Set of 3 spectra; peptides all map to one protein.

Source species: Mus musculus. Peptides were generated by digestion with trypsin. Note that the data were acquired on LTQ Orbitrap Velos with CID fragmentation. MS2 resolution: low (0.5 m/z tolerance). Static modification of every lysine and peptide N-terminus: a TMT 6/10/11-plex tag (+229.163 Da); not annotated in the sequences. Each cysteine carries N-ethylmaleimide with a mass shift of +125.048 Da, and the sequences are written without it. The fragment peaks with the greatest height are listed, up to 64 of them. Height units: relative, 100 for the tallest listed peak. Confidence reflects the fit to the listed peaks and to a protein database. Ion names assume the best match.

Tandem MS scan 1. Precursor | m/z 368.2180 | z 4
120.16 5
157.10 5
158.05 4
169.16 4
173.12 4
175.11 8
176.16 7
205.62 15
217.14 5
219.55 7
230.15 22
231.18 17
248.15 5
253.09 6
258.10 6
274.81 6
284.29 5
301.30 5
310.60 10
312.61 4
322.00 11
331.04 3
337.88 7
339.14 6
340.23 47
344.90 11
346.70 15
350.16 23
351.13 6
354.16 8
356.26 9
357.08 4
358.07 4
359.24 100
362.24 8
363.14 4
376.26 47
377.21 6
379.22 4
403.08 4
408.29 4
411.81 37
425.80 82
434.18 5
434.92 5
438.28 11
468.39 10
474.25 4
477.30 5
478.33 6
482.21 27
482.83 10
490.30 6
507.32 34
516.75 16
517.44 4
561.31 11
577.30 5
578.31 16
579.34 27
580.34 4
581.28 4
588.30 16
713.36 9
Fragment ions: y1-NH3 at 359.24; b5++ at 425.80; y1 at 376.26; y2 at 507.32; b6++ at 482.21; y6++ at 516.75; b6+++ at 322.00; b2 at 438.28; y3++ at 310.60; b4 at 713.36; y1 isotope at 377.21; F immonium at 120.16; b1 at 301.30; y4++ at 379.22
Proposed sequence: AHFQHLMK - secure, 98%

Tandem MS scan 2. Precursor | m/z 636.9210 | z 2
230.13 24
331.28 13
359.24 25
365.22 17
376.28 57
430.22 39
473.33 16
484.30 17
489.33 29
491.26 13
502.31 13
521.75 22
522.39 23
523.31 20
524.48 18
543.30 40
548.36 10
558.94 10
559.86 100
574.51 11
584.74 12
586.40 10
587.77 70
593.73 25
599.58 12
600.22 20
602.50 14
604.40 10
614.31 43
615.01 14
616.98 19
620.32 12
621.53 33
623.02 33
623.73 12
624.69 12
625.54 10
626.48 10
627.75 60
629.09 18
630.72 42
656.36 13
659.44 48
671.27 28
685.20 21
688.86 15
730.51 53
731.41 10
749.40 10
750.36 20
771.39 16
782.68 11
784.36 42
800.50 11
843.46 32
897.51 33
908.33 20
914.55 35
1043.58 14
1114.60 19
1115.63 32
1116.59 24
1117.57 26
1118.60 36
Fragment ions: precursor-H2O++ at 627.75; y1 at 376.28; y5 at 730.51; y4 at 659.44; b4 at 614.31; b6 at 784.36; b3 at 543.30; b2 at 430.22; y7 at 914.55; b7 at 897.51; y6 at 843.46; y2 at 489.33; b5 at 671.27; b1 or y1-NH3 at 359.24; y3 at 602.50; a1 at 331.28; y5 isotope at 731.41
Proposed sequence: EALAGLLK - secure, 99%

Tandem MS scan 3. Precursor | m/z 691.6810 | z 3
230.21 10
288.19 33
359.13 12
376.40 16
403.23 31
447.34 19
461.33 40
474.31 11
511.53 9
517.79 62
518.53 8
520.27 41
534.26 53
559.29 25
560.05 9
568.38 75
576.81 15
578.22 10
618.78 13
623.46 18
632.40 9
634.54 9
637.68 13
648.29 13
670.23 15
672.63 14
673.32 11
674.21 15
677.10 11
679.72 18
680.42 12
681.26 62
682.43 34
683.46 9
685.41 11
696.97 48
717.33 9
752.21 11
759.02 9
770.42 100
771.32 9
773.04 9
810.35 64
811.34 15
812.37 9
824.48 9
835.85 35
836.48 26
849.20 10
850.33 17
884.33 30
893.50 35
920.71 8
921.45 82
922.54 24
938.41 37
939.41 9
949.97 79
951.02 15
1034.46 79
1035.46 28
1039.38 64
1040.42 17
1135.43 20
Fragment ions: b12++ at 770.42; b7 at 921.45; b8 at 1034.46; b15++ at 949.97; b9++ at 568.38; y6 at 810.35; y8 at 1039.38; y5 at 681.26; b8++ at 517.79; y4 at 534.26; b11++ at 696.97; y8++ at 520.27; y7 at 938.41; b14++ at 893.50; b13++ at 835.85; y5 isotope at 682.43; y2 at 288.19; y3 at 403.23; b8 isotope at 1035.46; b9-H2O++ at 559.29; b7 isotope at 922.54; b10-H2O++ at 623.46; y8 isotope at 1040.42; b6 at 850.33; y6 isotope at 811.34; y9++ at 576.81; b4 at 648.29; b2 at 474.31; b10++ at 632.40; b5-H2O at 717.33; y7 isotope at 939.41
Proposed sequence: MISSSDAITQEFMDLR - secure, 99%

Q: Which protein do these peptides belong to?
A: Microtubule-actin cross-linking factor 1, isoforms 1/2/3/4 (Macf1, Q9QXZ0).